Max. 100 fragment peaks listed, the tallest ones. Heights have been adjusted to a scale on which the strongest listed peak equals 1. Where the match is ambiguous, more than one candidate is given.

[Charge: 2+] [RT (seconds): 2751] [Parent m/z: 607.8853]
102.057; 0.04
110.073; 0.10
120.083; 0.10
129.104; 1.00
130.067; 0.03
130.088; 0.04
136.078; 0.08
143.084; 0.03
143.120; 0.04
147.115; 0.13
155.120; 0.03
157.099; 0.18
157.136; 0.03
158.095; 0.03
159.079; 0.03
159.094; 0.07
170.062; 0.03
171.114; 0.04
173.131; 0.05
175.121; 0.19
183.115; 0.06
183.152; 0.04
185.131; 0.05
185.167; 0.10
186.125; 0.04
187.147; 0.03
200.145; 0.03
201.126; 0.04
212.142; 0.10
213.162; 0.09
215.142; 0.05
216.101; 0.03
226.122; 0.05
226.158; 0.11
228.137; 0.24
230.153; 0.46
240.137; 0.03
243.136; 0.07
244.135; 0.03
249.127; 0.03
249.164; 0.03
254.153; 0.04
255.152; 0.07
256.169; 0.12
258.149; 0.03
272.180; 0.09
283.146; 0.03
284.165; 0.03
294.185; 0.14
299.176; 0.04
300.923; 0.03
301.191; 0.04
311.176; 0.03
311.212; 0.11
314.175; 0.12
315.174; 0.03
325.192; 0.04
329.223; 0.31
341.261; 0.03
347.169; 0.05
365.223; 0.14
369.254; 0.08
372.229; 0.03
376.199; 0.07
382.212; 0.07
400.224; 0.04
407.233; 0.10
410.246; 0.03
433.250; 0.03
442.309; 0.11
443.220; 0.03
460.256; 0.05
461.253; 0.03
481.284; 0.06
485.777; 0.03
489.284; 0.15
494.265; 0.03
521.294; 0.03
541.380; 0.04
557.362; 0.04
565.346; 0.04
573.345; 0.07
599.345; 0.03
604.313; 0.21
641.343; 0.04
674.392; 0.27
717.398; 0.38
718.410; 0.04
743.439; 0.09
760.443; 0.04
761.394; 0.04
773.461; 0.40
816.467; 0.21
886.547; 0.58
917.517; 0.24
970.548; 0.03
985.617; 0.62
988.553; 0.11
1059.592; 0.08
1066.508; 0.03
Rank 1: TKVIVTLLGDR
Probability correct: 0.99
Modifications: none | Chemical formula: C54H99N15O16 | Calculated monoisotopic mass: 1213.7394 Da | Precursor mass error: +13.7 ppm | Matched intensity: 35% | From protein: Chaperone protein ClpB (clpB, A0AAW9JUB3) | Taxon: Carnobacterium maltaromaticum | Neutral mass: 1213.756 Da
Fragment assignments:
mz,ion
985.62,y_9
886.55,y_8
230.15,b_2
773.46,y_7
329.22,b_3
674.39,y_6
175.12,y_1
311.21,b_3-H2O
442.31,b_4
212.14,b_2-H2O
369.25,b_7-H2O++
573.35,y_5
460.26,y_4
347.17,y_3
541.38,b_5
557.36,y_10++
158.10,y_1-NH3
341.26,int(KVI)
Probably co-isolated: GVAATVIDISNR (2+, m/z 608.35): b_2 157.10, b_3 228.14, b_4 299.18, y_3 376.20, b_5 400.22, y_4 489.28, y_5 604.31, y_6 717.40, y_7 816.47, y_8 917.52, y_9 988.55, y_10 1059.59

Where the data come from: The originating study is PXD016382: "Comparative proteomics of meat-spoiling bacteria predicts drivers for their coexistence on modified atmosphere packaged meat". Experimental condition: material: bacterial cells; medium: meat simulation medium; time: exponential growth phase. Protease for the digest: trypsin. Spectra from Q Exactive HF-X, fragmentation method HCD.